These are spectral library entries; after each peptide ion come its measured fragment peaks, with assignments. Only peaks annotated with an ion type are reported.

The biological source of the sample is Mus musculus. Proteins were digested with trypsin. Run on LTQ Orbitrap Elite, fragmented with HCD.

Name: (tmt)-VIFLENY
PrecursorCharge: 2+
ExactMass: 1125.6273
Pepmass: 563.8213
mz: [589.39,442.32,136.08,329.24,230.17,702.48,120.08,301.24,561.40,182.08,674.48,831.52,102.06]
intensity: [100,85,56,55,52,34,31,25,19,16,14,12,11]
ann: ["b3","b2","imm Y","b1","cleaved tag","b4","imm F","a1","a3","y1","a4","b5","imm E"]
Confidence: 98%

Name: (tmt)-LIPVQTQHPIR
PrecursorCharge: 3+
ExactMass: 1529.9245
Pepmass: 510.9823
mz: [456.34,343.25,385.26,175.12,110.07,230.17,652.46,751.42,522.32,315.26,428.34,368.23,879.48,650.38,101.07,862.45,158.09,183.15,553.39,505.29,367.17,633.35,211.14,212.10,978.55,288.20,261.66,271.18,235.12,1075.59,325.19,230.11]
intensity: [100,42,32,29,25,25,17,14,12,11,8,8,8,7,7,7,6,5,4,4,3,3,3,3,3,3,2,2,2,2,2,2]
ann: ["b2","b1","y3","y1","imm H","cleaved tag","b4","y6","y4","a1","a2","y3-NH3","y7","y5","imm Q","y7-NH3","y1-NH3","int IP-CO","b3","y4-NH3","int TQH","y5-NH3","int IP","int QT-H2O","y8","y2","y4^2","y2-NH3","int HP","y9","int PVQ","int QT"]
Confidence: 99%